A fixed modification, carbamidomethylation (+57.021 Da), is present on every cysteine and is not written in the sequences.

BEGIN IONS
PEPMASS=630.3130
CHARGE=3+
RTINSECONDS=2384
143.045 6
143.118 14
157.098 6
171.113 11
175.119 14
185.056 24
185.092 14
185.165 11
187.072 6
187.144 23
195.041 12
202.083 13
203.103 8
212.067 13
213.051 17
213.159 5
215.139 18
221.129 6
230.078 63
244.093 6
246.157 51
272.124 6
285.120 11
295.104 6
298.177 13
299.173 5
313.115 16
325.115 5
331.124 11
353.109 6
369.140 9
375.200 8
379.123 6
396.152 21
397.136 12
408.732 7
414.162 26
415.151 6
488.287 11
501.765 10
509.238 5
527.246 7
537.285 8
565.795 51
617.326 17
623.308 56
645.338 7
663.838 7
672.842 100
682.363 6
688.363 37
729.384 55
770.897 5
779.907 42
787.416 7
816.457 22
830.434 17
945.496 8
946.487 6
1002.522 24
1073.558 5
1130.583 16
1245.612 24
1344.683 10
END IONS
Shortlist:
1) DNTTIVDGAGEKAEIEAR | 0.99
Mods: none
Elemental formula: C77H129N23O32
Error: -0.1 ppm
Share of listed intensity explained: 81%
Bonds covered: 16 of 17
Protein: Chaperonin GroEL (groEL1, A1B877)
Species: Paracoccus denitrificans
Precursor neutral mass: 1887.917 Da
Labelled peaks:
y1	175.12
y2	246.16
y3	375.20
y4	488.29
y5	617.33
y6	688.36
y7	816.46
y7++	408.73
y8	945.50
y9	1002.52
y9++	501.77
y10	1073.56
y10++	537.29
y11	1130.58
y11++	565.80
y12	1245.61
y12++	623.31
y13	1344.68
y13++	672.84
y14++	729.38
y15++	779.91
y16++	830.43
b2	230.08
b3	331.12
y13-H2O++	663.84
y15-H2O++	770.90
b2-H2O	212.07
b2-NH3	213.05
b3-H2O	313.12
b4-H2O	414.16
b5-H2O	527.25
a2	202.08
int(TT-H2O)	185.09
int(IV-CO)	185.17
int(GE)	187.07
int(TI-CO)	187.14
int(TT)	203.10
int(IV)	213.16
int(TI)	215.14
int(DGA)	244.09
int(VDG)	272.12

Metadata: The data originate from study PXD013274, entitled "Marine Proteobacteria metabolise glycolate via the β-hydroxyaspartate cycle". The origin of the sample is Paracoccus denitrificans PD1222. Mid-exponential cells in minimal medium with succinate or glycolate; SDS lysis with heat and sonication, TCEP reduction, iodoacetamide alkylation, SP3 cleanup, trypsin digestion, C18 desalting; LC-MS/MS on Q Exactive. Sample conditions: strain: PD1222; material: cells; time: mid-exponential phase; extract: SDS lysate, tryptic peptides (SP3). The digesting enzyme was trypsin. Instrument: Q Exactive.